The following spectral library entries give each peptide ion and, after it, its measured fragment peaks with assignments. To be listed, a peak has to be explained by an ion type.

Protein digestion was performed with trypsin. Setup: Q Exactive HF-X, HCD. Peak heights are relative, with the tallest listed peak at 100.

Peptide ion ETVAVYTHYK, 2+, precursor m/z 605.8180
110.0730 ... 16% immonium H
129.1040 ... 28% y1-H2O
130.0884 ... 10% y1-NH3
136.0775 ... 13% immonium Y
143.1197 ... 19% VA-CO internal
147.1146 ... 23% y1
171.1151 ... 19% VA internal
203.1051 ... 25% a2
213.0896 ... 70% b2-H2O
231.1004 ... 34% b2
301.1328 ... 10% HY internal
310.1802 ... 20% y2
312.1592 ... 73% b3-H2O
330.1702 ... 20% b3
383.1975 ... 45% b4-H2O
401.2087 ... 15% b4
402.1810 ... 20% YTH internal
441.2370 ... 10% y7^2
447.2401 ... 33% y3
548.2906 ... 34% y4
596.8085 ... 12% precursor-H2O^2
711.3547 ... 100% y5
810.4246 ... 69% y6
881.4633 ... 87% y7
980.5324 ... 30% y8
Probability: 99%

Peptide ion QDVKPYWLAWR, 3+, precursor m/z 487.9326
159.0936 ... 70% immonium W
175.1212 ... 35% y1
343.1919 ... 14% y2-H2O
361.2010 ... 23% y2
432.2408 ... 100% y3
481.9288 ... 23% precursor-H2O^3
545.3257 ... 79% y4
714.3528 ... 30% b6-NH3
731.4070 ... 27% y5
991.5257 ... 24% y7
Probability: 99%